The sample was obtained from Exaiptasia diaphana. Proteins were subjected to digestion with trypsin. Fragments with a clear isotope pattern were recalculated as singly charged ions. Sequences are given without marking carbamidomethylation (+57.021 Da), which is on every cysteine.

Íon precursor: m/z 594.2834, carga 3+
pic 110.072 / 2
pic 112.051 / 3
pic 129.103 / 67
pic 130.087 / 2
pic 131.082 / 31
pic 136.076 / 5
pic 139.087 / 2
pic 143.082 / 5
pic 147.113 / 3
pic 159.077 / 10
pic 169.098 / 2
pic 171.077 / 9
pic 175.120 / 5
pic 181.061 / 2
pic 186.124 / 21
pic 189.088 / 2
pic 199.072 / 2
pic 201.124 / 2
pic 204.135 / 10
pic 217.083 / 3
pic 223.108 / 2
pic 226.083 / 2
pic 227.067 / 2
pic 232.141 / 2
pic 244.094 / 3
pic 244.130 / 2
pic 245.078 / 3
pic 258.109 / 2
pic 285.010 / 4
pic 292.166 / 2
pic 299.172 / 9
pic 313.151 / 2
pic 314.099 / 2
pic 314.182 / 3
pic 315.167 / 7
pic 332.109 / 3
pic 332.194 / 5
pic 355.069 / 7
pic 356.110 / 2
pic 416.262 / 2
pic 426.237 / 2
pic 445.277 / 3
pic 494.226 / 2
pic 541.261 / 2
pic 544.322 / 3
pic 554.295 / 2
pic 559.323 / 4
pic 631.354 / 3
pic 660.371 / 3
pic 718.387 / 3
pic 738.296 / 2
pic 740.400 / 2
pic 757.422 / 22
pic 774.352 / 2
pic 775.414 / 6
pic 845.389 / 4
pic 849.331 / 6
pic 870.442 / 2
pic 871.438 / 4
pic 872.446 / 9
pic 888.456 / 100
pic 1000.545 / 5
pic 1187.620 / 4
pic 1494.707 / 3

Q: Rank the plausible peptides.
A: SAQDESYKDPTNLQGK
Confidence in the match: very high, 99%

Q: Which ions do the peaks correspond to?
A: 147.113 -> y1 +K | 204.135 -> y2 +G | 332.194 -> y3 +Q | 445.277 -> y4 +L | 559.323 -> y5 +N | 660.371 -> y6 +T | 757.422 -> y7 +P | 872.446 -> y8 +D | 1000.545 -> y9 +K | 1494.707 -> y13 | 159.077 -> b2 +SA | 129.103 -> y1-H2O | 130.087 -> y1-NH3 | 186.124 -> y2-H2O | 314.182 -> y3-H2O | 315.167 -> y3-NH3 | 740.400 -> y7-NH3 | 131.082 -> a2 | 299.172 -> int(LQG) | 313.151 -> int(PTN) | 314.099 -> int(DES-H2O) | 332.109 -> int(DES) | 426.237 -> int(PTNL) | 494.226 -> int(SYKD) | 554.295 -> int(PTNLQ) | 136.076 -> Imm-Y

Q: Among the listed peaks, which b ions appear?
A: b2.